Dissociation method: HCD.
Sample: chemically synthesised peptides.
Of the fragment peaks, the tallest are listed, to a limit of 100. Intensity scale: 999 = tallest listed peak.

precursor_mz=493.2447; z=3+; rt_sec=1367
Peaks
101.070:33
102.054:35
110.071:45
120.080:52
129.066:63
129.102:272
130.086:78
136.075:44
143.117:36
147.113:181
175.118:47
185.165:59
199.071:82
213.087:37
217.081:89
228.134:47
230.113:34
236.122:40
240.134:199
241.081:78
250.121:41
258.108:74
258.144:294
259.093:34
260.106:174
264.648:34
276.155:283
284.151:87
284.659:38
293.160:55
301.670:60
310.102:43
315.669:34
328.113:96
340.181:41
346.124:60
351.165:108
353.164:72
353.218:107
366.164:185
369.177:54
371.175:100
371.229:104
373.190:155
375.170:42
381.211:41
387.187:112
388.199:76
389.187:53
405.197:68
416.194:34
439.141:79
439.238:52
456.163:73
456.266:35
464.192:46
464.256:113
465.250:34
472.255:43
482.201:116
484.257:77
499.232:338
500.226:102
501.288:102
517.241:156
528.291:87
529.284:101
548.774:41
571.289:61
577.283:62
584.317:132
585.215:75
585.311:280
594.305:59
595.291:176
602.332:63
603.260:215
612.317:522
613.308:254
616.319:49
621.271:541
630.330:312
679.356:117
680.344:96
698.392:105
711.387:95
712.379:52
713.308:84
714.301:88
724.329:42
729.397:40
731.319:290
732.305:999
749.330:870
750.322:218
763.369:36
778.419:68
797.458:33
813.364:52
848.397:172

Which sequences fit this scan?
1. EKMQLVQESEEK, confident

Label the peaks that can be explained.
y1	147.113
y2	276.155
y3	405.197
y5	621.271
y6	749.330
y6++	375.170
y7	848.397
b2	258.144
b3	389.187
b4	517.241
b5	630.330
b5++	315.669
b6	729.397
y1-H2O	129.102
y1-NH3	130.086
y3-H2O	387.187
y5-H2O	603.260
y6-H2O	731.319
y6-NH3	732.305
y6-H2O++	366.164
y7-NH3++	416.194
b2-H2O	240.134
b3-H2O	371.175
b4-H2O	499.232
b4-H2O++	250.121
b5-H2O	612.317
b5-NH3	613.308
b6-H2O	711.387
b6-NH3	712.379
a1	102.054
a5	602.332
int ES-H2O	199.071
int ES	217.081
int VQ	228.134
int QE-CO	230.113
int EE-H2O	241.081
int QE	258.108
int EE	259.093
int MQ	260.106
int ESE-H2O	328.113
int ESE	346.124
int MQL	373.190
int KMQ	388.199
int MQLV	472.255
int KMQL	501.288
immonium Q	101.070

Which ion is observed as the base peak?
The peak at m/z 732.305 is y6-NH3: the last 6 residues (QESEEK), charge 1+ after loss of ammonia.